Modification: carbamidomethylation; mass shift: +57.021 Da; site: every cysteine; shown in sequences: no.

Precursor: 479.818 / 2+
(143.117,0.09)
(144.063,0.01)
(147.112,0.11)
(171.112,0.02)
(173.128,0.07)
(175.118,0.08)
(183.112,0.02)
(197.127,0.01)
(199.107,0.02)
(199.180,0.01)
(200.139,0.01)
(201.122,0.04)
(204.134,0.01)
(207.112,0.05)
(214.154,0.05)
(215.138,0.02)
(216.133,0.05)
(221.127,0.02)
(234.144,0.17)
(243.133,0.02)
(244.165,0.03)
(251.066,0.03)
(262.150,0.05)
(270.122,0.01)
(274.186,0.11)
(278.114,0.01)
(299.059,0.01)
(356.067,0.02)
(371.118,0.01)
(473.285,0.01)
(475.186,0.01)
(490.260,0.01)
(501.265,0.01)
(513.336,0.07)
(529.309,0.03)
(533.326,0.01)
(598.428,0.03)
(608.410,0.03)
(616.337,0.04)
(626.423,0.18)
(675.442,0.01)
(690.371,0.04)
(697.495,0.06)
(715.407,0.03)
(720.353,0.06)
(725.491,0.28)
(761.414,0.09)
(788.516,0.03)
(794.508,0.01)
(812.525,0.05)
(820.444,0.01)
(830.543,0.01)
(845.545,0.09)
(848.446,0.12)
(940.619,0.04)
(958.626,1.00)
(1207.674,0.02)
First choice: LGLK[Methyl]SLVSK
Chance of being right: 0.45
Next best: LGIK[Methyl]SLVSK - 0.45
Precursor neutral mass: 957.621 Da
Interpreted peaks for the leading candidate: a2 at 143.117; y1 at 147.112; b2 at 171.112; y4-17^2+ at 215.138; y2-18 at 216.133; y2 at 234.144; b5 at 513.336; y5 at 533.326; a6 at 598.428; b6-18 at 608.410; b6 at 626.423; y6 at 675.442; a7 at 697.495; b7 at 725.491; y7 at 788.516; b8-18 at 794.508; b8 at 812.525; y8 at 845.545; p at 958.626

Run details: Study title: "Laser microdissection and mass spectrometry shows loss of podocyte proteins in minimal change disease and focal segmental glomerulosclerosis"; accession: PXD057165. Species of origin: Homo sapiens. Conditions of this sample: material: kidney glomeruli (laser-microdissected, FFPE biopsy); clinical group: control (time zero kidney transplant). Enzyme: trypsin. The instrument in this experiment was Q Exactive.